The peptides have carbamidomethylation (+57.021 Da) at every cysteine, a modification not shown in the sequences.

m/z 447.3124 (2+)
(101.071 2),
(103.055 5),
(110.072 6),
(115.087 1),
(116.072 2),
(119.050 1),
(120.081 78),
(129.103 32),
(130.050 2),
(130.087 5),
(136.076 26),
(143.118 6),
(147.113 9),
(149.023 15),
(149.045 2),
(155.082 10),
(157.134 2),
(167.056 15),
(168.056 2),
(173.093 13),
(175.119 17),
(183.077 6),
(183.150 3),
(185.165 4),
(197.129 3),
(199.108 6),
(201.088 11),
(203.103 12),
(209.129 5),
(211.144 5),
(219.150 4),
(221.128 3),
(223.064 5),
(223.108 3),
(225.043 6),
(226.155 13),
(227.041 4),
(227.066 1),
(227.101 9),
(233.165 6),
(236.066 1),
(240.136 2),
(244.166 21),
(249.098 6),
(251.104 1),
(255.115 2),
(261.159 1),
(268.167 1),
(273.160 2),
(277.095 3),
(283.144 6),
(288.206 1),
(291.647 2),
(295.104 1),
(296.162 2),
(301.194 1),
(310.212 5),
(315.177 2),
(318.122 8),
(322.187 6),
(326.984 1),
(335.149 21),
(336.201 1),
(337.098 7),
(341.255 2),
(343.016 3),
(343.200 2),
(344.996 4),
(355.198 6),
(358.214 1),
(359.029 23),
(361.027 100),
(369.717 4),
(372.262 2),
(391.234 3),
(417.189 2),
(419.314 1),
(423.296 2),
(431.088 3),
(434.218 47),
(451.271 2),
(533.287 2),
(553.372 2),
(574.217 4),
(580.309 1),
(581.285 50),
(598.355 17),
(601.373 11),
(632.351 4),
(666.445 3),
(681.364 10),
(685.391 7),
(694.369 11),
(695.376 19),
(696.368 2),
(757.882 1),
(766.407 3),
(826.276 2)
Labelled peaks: [(147.113, "y1 +K"), (244.166, "y2 +P"), (553.372, "y5 +PVL"), (341.255, "b3 +KVL"), (129.103, "y1-H2O"), (130.087, "y1-NH3"), (211.144, "b2-NH3")]
Potential peptides:
1. KVLPVLPK (0.90)
Modifications: none; Chemical formula: C44H80N10O9; Backbone bonds with an ion: 3 of 7; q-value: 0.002; Neutral mass: 892.610 Da; Order not shown by the fragments: K1-L3, P4-L6
Likely interfering peptide: KPEDNLKPEGEFYSPEKPK/5 at m/z 447.23, with b2 226.155, b3 355.198, y3 372.262, y5 598.355, y6 685.391

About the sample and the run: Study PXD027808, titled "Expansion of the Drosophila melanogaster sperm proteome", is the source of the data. This one is from Drosophila melanogaster. The proteins had been digested by trypsin. For these measurements the instrument was Q Exactive.